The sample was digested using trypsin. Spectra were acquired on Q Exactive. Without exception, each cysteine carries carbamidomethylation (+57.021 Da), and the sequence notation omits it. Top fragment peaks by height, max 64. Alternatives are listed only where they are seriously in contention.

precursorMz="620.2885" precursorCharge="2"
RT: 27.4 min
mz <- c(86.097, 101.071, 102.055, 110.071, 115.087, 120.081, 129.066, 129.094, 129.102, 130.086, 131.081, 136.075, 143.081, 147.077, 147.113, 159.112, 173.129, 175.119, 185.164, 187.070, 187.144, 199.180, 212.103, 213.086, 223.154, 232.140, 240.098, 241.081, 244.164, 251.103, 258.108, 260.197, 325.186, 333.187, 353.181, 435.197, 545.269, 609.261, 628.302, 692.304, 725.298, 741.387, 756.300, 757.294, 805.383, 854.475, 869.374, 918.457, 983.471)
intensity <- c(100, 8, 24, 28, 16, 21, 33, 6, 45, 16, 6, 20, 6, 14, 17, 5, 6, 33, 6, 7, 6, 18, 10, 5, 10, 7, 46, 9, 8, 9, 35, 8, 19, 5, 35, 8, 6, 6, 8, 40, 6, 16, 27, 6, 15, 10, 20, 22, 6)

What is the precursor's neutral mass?
Using (m/z − 1.00728) × 2, the mass is 1238.562 Da.

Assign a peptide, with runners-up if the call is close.
EQLIM[Oxidation]EM[Oxidation]TGR
Est. probability: 0.99
Not ruled out: -

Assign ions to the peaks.
86.097 = imm(L/I) | 101.071 = imm(Q) | 102.055 = a1 | 175.119 = y1 | 232.140 = y2 | 240.098 = b2-H2O | 241.081 = b2-NH3 | 258.108 = b2 | 333.187 = y3 | 353.181 = b3-H2O | 435.197 = y7(2+) | 545.269 = y5-CH4SO | 609.261 = y5 | 692.304 = y6-CH4SO | 756.300 = y6 | 805.383 = y7-CH4SO

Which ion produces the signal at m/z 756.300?
mz=756.300; ion=y6; description=the last 6 residues (MEMTGR), charge 1+

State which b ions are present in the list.
b2.

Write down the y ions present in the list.
y1, y2, y3, y5, y6 and y7.

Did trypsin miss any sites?
No, none.